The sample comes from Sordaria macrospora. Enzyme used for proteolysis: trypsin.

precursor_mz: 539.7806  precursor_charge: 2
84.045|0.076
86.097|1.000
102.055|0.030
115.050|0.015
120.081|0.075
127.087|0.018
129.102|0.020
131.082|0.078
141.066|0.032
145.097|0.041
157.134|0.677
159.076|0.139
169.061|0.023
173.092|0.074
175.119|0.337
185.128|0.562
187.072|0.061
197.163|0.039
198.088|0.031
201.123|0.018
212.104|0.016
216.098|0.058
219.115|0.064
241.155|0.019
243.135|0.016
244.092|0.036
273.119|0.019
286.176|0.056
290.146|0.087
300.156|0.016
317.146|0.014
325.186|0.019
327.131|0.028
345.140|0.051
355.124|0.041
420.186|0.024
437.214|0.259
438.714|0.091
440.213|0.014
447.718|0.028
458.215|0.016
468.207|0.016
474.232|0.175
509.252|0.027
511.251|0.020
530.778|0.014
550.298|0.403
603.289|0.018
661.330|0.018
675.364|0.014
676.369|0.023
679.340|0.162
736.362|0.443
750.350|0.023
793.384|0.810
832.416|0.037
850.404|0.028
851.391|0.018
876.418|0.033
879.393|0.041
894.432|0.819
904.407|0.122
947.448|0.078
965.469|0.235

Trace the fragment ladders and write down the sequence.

From precursor m/z 539.7806 and charge 2+, the neutral mass comes to 1077.547 Da.

y series (read from the C-terminus; start 19.018, water plus a proton):
y1 175.119: +156.101 = R
y2 290.146: +115.027 = D
y3 437.214: +147.068 = F
y4 550.298: +113.084 = L/I
y5 679.340: +129.042 = E
y6 736.362: +57.022 = G
y7 793.384: +57.022 = G
y8 894.432: +101.048 = T
y9 965.469: +71.037 = A
Spacing between the final y ion and MH+: 113.08 = L/I

Start at 1.007 (a proton) and follow the b series from the N-terminus:
b2 185.128: +184.121 = a gap consistent with A + L/I
b3 286.176: +101.048 = T

The matched sequence, LATGGELFDR, has a theoretical mass of 1077.545 Da. These steps cannot tell L from I.

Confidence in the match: 99%
Matched peaks:
* 86.10 = imm(L/I)
* 894.43 = y8+
* 793.38 = y7+
* 157.13 = a2+
* 185.13 = b2+
* 736.36 = y6+
* 550.30 = y4+
* 175.12 = y1+
* 437.21 = y3+
* 965.47 = y9+
* 474.23 = y9-H2O++
* 679.34 = y5+
* 159.08 = internal TG
* 438.71 = y8-H2O++
* 290.15 = y2+
* 131.08 = internal TG-CO
* 84.05 = imm(E-H2O)
* 120.08 = imm(F)
* 173.09 = internal AT
* 187.07 = internal GE
* 216.10 = internal TGG
* 286.18 = b3+
* 345.14 = internal TGGE
* 145.10 = internal AT-CO
* 244.09 = internal GGE
* 876.42 = y8-H2O+
* 141.07 = internal TG-H2O
* 198.09 = internal TGG-H2O
* 102.06 = imm(E)
* 447.72 = y8++
* 420.19 = y3-NH3+
* 169.06 = internal GE-H2O
* 511.25 = b6-H2O+
* 325.19 = b4-H2O+
* 273.12 = y2-NH3+
* 661.33 = y5-H2O+
* 300.16 = internal GEL
* 243.14 = internal EL
* 115.05 = internal GG
* 530.78 = precursor-H2O++